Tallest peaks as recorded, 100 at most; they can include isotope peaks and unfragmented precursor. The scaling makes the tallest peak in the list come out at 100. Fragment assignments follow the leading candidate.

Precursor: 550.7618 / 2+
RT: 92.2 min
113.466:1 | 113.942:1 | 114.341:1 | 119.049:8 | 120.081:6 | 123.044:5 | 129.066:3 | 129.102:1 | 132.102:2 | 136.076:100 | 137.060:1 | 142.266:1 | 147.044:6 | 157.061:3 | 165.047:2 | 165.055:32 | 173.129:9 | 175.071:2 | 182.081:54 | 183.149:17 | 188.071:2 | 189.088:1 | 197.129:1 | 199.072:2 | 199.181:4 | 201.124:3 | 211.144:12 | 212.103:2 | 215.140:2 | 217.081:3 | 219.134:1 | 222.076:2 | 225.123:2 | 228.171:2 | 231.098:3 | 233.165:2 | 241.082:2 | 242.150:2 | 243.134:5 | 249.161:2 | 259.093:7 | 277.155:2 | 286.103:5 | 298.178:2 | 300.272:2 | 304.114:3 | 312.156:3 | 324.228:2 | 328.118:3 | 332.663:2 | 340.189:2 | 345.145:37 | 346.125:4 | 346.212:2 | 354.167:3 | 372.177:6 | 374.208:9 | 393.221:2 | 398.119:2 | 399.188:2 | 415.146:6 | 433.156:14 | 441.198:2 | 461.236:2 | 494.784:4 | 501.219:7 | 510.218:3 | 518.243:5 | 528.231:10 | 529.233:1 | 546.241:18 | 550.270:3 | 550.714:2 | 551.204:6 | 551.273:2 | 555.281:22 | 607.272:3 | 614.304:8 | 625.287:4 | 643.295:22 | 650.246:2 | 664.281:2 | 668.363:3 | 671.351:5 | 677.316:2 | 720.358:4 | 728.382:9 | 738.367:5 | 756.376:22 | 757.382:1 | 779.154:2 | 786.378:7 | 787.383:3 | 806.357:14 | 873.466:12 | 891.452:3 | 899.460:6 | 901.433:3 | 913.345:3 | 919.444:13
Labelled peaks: 182.08: y1, 345.15: y2, 555.28: y4, 668.36: y5, 175.07: b2, 304.11: b3, 433.16: b4, 546.24: b5, 643.30: b6, 756.38: b7, 919.44: b8, 157.06: b2-H2O, 286.10: b3-H2O, 415.15: b4-H2O, 528.23: b5-H2O, 625.29: b6-H2O, 738.37: b7-H2O, 901.43: b8-H2O, 518.24: a5, 728.38: a7, 891.45: a8, 183.15: int LP-CO, 189.09: int SE-CO, 199.07: int SE-H2O, 211.14: int LP, 215.14: int EL-CO, 217.08: int SE, 225.12: int EL-H2O, 231.10: int EE-CO, 241.08: int EE-H2O, 243.13: int EL, 249.16: int LY-CO, 259.09: int EE, 277.16: int LY, 324.23: int LPL, 340.19: int ELP, 346.13: int SEE, 354.17: int EEL-H2O, 372.18: int EEL, 374.21: int PLY, 136.08: Y immonium, 529.23: b5-H2O+i, 757.38: b7+i
Peptide candidates:
1. SSEELPLYY (confidence 99%)
Elemental formula: C51H73N9O18 | Matched intensity: 67% | Protein match: Tetratricopeptide repeat protein 14 (TTC14, Q96N46) | Species: Homo sapiens | Observed mass: 1099.509 Da | Order not fixed by the main ion series: none

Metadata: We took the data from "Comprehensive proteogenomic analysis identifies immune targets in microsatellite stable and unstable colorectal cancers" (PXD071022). The analysed material came from Homo sapiens. Recorded for this sample: material: primary tumor tissue (colon); clinical group: colorectal signet ring cell carcinoma; extract: HLA class I peptides (W6/32 immunoprecipitation). The analysis was done without digesting the sample with a protease. Note that the instrument was Orbitrap Ascend.